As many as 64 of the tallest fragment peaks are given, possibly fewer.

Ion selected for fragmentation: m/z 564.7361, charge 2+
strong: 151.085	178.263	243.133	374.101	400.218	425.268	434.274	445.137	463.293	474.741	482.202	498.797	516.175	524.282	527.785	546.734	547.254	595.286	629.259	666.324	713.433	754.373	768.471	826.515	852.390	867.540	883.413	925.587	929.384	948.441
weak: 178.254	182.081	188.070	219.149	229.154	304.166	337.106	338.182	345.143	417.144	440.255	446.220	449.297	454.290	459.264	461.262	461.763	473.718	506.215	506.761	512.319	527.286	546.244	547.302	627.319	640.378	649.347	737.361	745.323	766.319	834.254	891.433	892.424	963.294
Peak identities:
y1+: 182.081
y2+: 345.143
b3-H2O+: 374.101
b4-H2O+: 445.137
y3+: 482.202
b5-H2O+: 516.175
y4+: 595.286
b6-H2O+: 629.259
y5+: 666.324
y6+: 737.361
b7-H2O+: 766.319
y7+: 852.390
b8-H2O+: 929.384
Sequences that fit:
1. EM[Oxidation]DAALHYY (prob. 99%)
Modified residues: oxidation on M2
Monoisotopic mass: 1127.4594 Da
Bond coverage: 7 of 8
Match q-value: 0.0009
From protein: Intraflagellar transport protein 140 homolog (IFT140, Q96RY7)
Position in protein: 970-978
Precursor neutral mass: 1127.458 Da

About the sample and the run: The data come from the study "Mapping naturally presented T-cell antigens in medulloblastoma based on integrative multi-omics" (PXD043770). The sample was sourced from Homo sapiens. Conditions of this sample: material: brain tumor tissue; clinical group: medulloblastoma; extract: HLA class I immunoprecipitation (W6/32). Which protease was used? None; the peptides were measured undigested. Precursors were fragmented using CID; instrument: Orbitrap Fusion Lumos.